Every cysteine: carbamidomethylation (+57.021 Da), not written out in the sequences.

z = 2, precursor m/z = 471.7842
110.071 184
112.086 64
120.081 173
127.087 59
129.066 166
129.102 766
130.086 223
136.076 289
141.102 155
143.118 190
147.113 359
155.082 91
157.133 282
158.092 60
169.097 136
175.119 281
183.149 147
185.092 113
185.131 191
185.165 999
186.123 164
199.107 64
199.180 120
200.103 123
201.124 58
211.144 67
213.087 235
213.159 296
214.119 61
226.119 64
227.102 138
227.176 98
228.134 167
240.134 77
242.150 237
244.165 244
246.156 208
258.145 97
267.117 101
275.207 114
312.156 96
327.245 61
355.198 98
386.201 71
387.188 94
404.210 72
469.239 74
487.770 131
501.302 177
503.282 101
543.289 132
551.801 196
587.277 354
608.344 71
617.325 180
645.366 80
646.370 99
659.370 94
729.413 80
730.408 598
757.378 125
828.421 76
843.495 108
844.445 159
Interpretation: VIINVQEK (confidence 0.99)
PTMs: none; Formula: C42H75N11O13; Intensity explained: 36%; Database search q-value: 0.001
Fragment matches:
147.11,y1 +K
404.21,y3 +QE
503.28,y4 +V
617.33,y5 +N
730.41,y6 +I
843.50,y7 +I
213.16,b2 +VI
129.10,y1-H2O
130.09,y1-NH3
258.15,y2-H2O
386.20,y3-H2O
387.19,y3-NH3
185.17,a2

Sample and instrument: Experimental condition: organism: human gut metagenome; material: feces (ex vivo cultured gut microbiota). Protein cleavage by trypsin. Instrument used: Orbitrap Exploris 480. Fragmentation used: HCD.